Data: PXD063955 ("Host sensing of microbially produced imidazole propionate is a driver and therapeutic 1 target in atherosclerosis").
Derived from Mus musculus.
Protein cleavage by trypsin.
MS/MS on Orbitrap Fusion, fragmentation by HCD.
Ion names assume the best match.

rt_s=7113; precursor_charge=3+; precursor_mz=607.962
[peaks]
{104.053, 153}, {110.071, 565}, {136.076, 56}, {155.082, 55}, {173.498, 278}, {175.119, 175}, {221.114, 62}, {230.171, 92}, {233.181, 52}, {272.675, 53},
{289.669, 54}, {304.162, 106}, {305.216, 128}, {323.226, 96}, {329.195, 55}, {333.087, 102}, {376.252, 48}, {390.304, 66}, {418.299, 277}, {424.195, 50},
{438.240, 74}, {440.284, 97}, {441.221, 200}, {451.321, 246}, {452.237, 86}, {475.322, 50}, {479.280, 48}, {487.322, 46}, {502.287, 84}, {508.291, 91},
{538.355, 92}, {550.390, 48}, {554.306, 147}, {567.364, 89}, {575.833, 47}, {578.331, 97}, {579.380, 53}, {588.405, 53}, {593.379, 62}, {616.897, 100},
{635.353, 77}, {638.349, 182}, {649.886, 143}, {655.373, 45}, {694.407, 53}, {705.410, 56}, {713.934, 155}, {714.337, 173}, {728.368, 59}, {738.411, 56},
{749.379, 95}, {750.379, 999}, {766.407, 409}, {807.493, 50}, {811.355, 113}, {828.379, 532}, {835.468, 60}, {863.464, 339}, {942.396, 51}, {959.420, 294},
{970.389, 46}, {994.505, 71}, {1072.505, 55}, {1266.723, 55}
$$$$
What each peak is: y1 +R 175.12, y2 +E 304.16, y3 +H 441.22, y3++ 221.11, y4 +L 554.31, y5 +C[+57.0215] 714.34, y6 +N 828.38, y7 +M 959.42, y8 +L 1072.51, b1 +[+304.2071]-L 418.30, b2 +C[+57.0215] 578.33, b3 +G 635.35, b4 +D 750.38, b5 +L 863.46, b6 +M 994.51, y3-NH3 424.20, y6-NH3 811.36, y7-NH3 942.40, a1 390.30, a5 835.47, int(C[+57.0215]GD) 333.09, immonium M 104.05, immonium H 110.07, intact tag 305.22
Best match: [+304.2071]-LC[+57.0215]GDLMNC[+57.0215]LHER (confidence 99%)
Molecular formula: C68[13C]7H125N21[15N]2O23S3; Monoisotopic mass: 1820.8656 Da; Intensity explained: 58%; Bond coverage: 11 of 11; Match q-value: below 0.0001; Order not shown by the fragments: none